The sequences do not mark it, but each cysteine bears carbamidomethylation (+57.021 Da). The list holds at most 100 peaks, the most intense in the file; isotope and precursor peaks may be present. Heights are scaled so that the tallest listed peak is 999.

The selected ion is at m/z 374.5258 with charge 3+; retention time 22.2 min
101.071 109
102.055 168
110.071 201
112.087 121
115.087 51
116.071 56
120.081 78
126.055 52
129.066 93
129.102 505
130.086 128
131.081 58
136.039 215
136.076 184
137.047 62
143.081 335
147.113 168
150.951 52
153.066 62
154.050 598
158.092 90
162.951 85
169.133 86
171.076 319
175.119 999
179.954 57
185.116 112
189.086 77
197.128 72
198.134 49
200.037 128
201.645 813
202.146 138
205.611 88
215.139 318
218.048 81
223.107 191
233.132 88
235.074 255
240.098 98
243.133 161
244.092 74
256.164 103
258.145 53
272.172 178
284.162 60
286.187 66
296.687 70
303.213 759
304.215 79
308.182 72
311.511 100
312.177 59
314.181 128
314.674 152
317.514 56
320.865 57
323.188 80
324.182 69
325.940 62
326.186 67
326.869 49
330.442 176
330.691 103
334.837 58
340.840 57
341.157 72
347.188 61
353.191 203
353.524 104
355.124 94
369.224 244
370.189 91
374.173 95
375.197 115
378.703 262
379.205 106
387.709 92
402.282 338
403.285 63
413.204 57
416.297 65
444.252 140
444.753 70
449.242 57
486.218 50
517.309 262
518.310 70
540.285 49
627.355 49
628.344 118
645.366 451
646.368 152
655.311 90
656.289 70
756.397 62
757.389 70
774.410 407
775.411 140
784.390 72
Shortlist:
1. SM(+15.99)IEQDVKR | almost certain, 99%
Modified residues: oxidation on M2; Theoretical neutral mass: 1120.5547 Da; Precursor error: +0.8 ppm; Intensity explained: 52%; Cleavages seen: 7 of 8; Source protein: TBC1 domain family member 5 (TBC1D5, Q92609); Position in protein: 161-169; Measured neutral mass: 1120.556 Da
Assigned peaks:
mz,ion
101.071,immonium Q
102.055,immonium E
112.087,immonium R-NH3
158.092,y1-NH3
171.076,b2-CH4SO
175.119,y1
201.645,y3++
202.146,y3++ isotope
235.074,b2
284.162,b3-CH4SO
286.187,y2-NH3
303.213,y2
304.215,y2 isotope
314.181,y5-H2O++
314.674,y5-NH3++
323.188,y5++
353.191,precursor-CH4SO+++
353.524,precursor-CH4SO+++ isotope
378.703,y6-H2O++
379.205,y6-H2O++ isotope
387.709,y6++
402.282,y3
403.285,y3 isotope
413.204,b4-CH4SO
444.252,y7++
444.753,y7++ isotope
486.218,internal IEQD
517.309,y4
518.310,y4 isotope
627.355,y5-H2O
628.344,y5-NH3
645.366,y5
646.368,y5 isotope
656.289,b6-CH4SO
756.397,y6-H2O
757.389,y6-NH3
774.410,y6
775.411,y6 isotope

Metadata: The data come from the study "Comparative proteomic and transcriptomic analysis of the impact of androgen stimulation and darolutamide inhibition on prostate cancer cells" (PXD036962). Taxonomy: Homo sapiens. Recorded for this sample: strain: VCaP; material: prostate cancer cell line. Proteolysis: trypsin. MS2 spectra: HCD, acquired on Q Exactive Plus.